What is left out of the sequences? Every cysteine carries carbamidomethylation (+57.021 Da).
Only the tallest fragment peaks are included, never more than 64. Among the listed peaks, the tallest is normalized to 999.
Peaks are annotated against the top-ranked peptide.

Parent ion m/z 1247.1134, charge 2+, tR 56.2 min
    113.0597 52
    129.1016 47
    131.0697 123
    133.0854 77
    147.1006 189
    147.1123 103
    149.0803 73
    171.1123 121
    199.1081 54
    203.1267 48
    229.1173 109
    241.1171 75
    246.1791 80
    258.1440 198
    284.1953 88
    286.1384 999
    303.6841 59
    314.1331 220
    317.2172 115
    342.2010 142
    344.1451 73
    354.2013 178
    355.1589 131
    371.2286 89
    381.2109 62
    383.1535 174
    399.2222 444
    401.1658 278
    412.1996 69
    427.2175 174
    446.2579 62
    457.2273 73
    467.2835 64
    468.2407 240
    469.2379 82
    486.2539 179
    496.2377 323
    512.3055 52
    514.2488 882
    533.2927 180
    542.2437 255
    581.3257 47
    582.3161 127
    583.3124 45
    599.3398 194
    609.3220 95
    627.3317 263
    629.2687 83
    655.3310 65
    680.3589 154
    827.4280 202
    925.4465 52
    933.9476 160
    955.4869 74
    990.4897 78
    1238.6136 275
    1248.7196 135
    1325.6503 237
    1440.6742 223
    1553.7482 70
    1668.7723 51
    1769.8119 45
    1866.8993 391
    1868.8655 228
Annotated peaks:
mz,ion
147.1123,y1
246.1791,y2
317.2172,y3
446.2579,y4
533.2927,y5
680.3589,y6
827.4280,y7
955.4869,y8
1238.6136,y10
1325.6503,y11
1440.6742,y12
1553.7482,y13
1668.7723,y14
1769.8119,y15
1866.8993,y16
933.9476,y16++
990.4897,y17++
286.1384,b3
399.2222,b4
514.2488,b5
627.3317,b6
129.1016,y1-H2O
381.2109,b4-H2O
496.2377,b5-H2O
609.3220,b6-H2O
258.1440,a3
371.2286,a4
486.2539,a5
599.3398,a6
171.1123,internal-GL
199.1081,internal-PT
229.1173,internal-LD
284.1953,internal-GLL
314.1331,internal-PTD
342.2010,internal-LLD
344.1451,internal-DID
412.1996,internal-PWQ
427.2175,internal-DLPT
542.2437,internal-PTDID
Possible identities:
  DGLLDLPTDIDSPWQFFSEAVK | 0.99
Modifications: none | Molecular formula: C115H169N25O37 | Cleavages seen: 18 of 21 | Observed mass: 2492.212 Da | Order not shown by the fragments: D1-L3, P13-W14

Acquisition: The biological material was derived from Arabidopsis thaliana. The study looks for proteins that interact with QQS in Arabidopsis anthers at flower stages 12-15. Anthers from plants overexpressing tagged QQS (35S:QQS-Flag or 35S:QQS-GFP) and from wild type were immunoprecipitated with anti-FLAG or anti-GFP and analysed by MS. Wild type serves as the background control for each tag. Anthers at flower stages 12-15 were collected; proteins were immunoprecipitated via the FLAG or GFP tag and analysed by LC-MS/MS on an LTQ instrument. Experimental condition: material: anthers; time: flower stage 12-15; genotype: QQS overexpression (35S:QQS-Flag); extract: anti-FLAG immunoprecipitation. Enzyme: trypsin. How were the spectra acquired? On LTQ, using HCD.